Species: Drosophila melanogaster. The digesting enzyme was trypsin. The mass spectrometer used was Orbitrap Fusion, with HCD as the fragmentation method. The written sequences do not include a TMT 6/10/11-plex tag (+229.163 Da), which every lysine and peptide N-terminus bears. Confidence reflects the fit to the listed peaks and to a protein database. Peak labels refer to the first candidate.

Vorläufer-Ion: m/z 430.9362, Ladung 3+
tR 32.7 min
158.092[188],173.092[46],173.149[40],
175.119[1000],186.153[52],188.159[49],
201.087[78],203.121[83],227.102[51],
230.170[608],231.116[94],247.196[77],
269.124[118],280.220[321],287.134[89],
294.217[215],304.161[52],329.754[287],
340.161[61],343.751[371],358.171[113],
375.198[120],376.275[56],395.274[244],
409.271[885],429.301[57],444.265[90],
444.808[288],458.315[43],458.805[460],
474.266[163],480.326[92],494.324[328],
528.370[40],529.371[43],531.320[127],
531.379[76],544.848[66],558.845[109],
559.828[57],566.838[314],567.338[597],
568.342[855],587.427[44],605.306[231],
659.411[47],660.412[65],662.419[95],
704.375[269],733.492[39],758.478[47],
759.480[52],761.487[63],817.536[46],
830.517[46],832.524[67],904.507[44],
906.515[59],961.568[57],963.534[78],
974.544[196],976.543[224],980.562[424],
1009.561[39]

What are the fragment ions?
- y1-NH3, 158.092
- internal-AE-CO, 173.092
- y1, 175.119
- internal-AE, 201.087
- internal-VM-CO, 203.121
- whole tag, 230.170
- internal-VM, 231.116
- y2-NH3, 287.134
- b1^2, 294.217
- y2, 304.161
- b2^2, 343.751
- y3-NH3, 358.171
- y3, 375.198
- b3^2, 409.271
- b4^2, 458.805
- y4, 474.266
- b5^2, 494.324
- b6^2, 558.845
- b1, 587.427
- y5, 605.306
- y6, 704.375
- b3, 817.536

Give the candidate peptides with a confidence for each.
KVMVAER
Est. probability: 99%

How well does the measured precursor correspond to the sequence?
Error in ppm: -2.1 (calculated m/z 430.9371).

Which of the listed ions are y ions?
y1, y2, y3, y4, y5 and y6.